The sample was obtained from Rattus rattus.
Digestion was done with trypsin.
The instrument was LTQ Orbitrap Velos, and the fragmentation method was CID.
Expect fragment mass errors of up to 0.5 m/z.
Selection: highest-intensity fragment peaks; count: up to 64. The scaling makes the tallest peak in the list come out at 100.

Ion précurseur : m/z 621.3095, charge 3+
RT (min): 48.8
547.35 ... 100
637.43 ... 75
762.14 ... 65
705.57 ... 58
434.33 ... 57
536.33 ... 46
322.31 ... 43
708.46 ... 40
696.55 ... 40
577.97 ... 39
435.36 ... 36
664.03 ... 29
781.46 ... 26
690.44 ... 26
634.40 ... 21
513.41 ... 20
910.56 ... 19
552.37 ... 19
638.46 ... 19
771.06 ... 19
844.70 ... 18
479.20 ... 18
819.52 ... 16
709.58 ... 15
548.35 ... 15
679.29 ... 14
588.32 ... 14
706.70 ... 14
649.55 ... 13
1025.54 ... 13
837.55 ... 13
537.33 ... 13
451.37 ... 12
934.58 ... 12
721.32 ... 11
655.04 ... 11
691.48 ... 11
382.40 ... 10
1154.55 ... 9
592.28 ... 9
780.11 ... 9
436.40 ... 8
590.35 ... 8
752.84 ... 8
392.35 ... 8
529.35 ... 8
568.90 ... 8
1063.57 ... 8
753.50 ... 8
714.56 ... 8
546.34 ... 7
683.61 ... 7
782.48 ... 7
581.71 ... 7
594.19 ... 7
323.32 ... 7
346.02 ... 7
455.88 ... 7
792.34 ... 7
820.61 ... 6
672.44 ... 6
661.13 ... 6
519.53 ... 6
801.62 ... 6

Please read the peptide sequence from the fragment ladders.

With a charge of 3+, the precursor at m/z 621.3095 amounts to 1860.907 Da as a neutral molecule.

Series: y; read from: C-terminus; start: water plus a proton (19.018):
y2 322.31: +303.29 = a mass that would fit F + R, or M(+15.99) + R
y3 435.36: +113.05 = L/I
y4 536.33: +100.97 = T
y5 637.43: +101.10 = T
y6 708.46: +71.03 = A
y7 837.55: +129.09 = E
End of the y ladder to MH+: 1024.36 = residues not identified by this step

The b ladder begins at 1.007 (a proton) and is read from the N-terminus:
b1 434.33: +433.32 = E with the terminal +304.21
b2 547.35: +113.02 = L/I
b3 634.40: +87.05 = S
b4 781.46: +147.06 = tentatively F, or M(+15.99)
b5 910.56: +129.10 = E
b6 1025.54: +114.98 = D
b7 1154.55: +129.01 = E

Partial sequence: (+304.21)-ELS[gap 147.06]EDEATTL[gap 303.29]. Mass does not tell L from I, so L stands for either.

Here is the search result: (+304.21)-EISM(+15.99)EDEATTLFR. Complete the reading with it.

147.06 Da is M(+15.99), whose residues add up to 147.035.
303.29 Da is FR, whose residues add up to 303.170.
The whole peptide comes to 1860.908 Da, against 1860.907 measured.

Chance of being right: 0.99
Fragment annotation: y2 322.31; b1 434.33; y3 435.36; y3 isotope 436.40; b5^2+ 455.88; b6^2+ 513.41; b2-H2O 529.35; y4 536.33; y4 isotope 537.33; b2 547.35; b2 isotope 548.35; b7-H2O^2+ 568.90; b7^2+ 577.97; b3 634.40; y5 637.43; y5 isotope 638.46; b9-H2O^2+ 655.04; b9^2+ 664.03; y6-H2O 690.44; y6-H2O isotope 691.48; b10-H2O^2+ 705.57; y6 708.46; y6 isotope 709.58; b10^2+ 714.56; a4 753.50; b11-H2O^2+ 762.14; b11^2+ 771.06; b4 781.46; b4 isotope 782.48; y7-H2O 819.52; y7-H2O isotope 820.61; y7 837.55; b12^2+ 844.70; b5 910.56; b6 1025.54; y9-H2O 1063.57; b7 1154.55